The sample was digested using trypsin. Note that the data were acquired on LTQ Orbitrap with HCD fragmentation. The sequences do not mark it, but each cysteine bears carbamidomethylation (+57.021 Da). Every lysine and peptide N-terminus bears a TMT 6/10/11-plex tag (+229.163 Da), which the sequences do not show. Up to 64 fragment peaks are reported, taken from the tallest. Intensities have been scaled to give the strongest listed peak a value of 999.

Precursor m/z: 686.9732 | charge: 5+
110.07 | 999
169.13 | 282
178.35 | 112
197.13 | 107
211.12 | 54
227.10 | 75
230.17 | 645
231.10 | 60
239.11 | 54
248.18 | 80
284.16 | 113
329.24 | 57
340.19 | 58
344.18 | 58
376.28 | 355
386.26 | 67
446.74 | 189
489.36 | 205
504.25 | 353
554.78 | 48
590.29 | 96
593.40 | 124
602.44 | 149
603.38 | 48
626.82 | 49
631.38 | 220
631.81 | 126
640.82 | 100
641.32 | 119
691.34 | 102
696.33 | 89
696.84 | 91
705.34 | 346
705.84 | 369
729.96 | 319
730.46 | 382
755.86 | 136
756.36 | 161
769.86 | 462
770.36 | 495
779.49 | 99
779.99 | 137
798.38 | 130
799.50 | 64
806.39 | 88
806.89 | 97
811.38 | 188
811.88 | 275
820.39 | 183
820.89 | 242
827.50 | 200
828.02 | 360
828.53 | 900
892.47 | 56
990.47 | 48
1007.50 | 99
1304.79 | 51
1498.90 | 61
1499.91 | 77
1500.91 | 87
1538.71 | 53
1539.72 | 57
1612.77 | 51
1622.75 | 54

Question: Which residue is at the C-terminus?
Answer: Lysine (K)

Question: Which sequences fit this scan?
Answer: VYREDDTATEETHPVSWKPEIIK, probability 99%

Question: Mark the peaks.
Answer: 376.28 is y1+ | 489.36 is y2+ | 602.44 is y3+ | 593.40 is y6++ | 729.96 is y8++ | 779.49 is y9++ | 828.02 is y10++ | 329.24 is b1+ | 892.47 is b5+ | 446.74 is b5++ | 1007.50 is b6+ | 504.25 is b6++ | 554.78 is b7++ | 590.29 is b8++ | 640.82 is b9++ | 705.34 is b10++ | 1538.71 is b11+ | 769.86 is b11++ | 820.39 is b12++ | 631.38 is b3-NH3+ | 990.47 is b6-NH3+ | 631.81 is b9-H2O++ | 696.33 is b10-H2O++ | 1622.75 is b12-NH3+ | 811.38 is b12-H2O++ | 169.13 is int. PV-CO | 197.13 is int. PV | 211.12 is int. TH-CO | 227.10 is int. PE | 231.10 is int. TE | 239.11 is int. TH | 284.16 is int. PVS | 340.19 is int. PEI | 827.50 is int. PVSWK | 110.07 is imm. H | 230.17 is intact tag | 641.32 is b9++ 13C | 696.84 is b10-H2O++ 13C | 705.84 is b10++ 13C | 730.46 is y8++ 13C | 770.36 is b11++ 13C | 779.99 is y9++ 13C | 811.88 is b12-H2O++ 13C | 820.89 is b12++ 13C | 1539.72 is b11+ 13C

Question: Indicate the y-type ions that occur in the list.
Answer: y1, y2, y3, y6, y8, y9 and y10.

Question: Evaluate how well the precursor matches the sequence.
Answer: theoretical_mz=686.9751; error=-2.7 ppm.

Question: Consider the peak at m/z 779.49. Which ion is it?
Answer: The ion y9++ accounts for m/z 779.49: the last 9 residues (VSWKPEIIK), charge 2+.

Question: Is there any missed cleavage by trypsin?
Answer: 1, located after R3.